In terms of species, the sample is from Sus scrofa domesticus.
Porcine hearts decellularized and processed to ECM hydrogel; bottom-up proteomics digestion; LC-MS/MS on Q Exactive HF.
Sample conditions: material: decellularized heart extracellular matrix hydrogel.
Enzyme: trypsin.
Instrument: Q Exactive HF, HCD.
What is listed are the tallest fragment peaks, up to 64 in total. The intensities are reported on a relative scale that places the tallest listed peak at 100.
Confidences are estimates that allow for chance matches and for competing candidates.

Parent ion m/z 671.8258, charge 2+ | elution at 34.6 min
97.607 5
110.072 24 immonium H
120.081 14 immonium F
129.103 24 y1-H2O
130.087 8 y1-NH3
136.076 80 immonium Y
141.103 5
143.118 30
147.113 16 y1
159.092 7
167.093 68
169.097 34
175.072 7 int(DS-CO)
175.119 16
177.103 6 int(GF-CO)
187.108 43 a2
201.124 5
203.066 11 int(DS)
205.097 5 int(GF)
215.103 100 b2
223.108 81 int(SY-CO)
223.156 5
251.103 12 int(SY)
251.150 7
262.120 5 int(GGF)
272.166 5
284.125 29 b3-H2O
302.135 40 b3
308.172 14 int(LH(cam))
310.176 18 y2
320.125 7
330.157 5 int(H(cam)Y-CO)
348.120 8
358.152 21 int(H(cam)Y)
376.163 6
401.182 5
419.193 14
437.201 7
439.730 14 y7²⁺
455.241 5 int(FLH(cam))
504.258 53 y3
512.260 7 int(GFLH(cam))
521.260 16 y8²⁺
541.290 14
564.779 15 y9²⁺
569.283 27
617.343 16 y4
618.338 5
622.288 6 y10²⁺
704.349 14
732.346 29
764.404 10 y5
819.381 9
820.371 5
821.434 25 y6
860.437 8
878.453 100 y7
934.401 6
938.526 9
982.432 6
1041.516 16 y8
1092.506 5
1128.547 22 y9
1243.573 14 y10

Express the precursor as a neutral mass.
Using (m/z − 1.00728) × 2, the mass is 1341.637 Da.

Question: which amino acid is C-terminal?
Lysine (K)

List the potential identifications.
VDSYGGFLH(cam)YK
Estimated confidence: strong

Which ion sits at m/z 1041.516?
m/z 1041.516 is y8: the last 8 residues (YGGFLHYK), charge 1+.

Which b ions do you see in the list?
b2 and b3.

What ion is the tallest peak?
The peak at m/z 878.453 belongs to y7, i.e. the last 7 residues (GGFLHYK), charge 1+.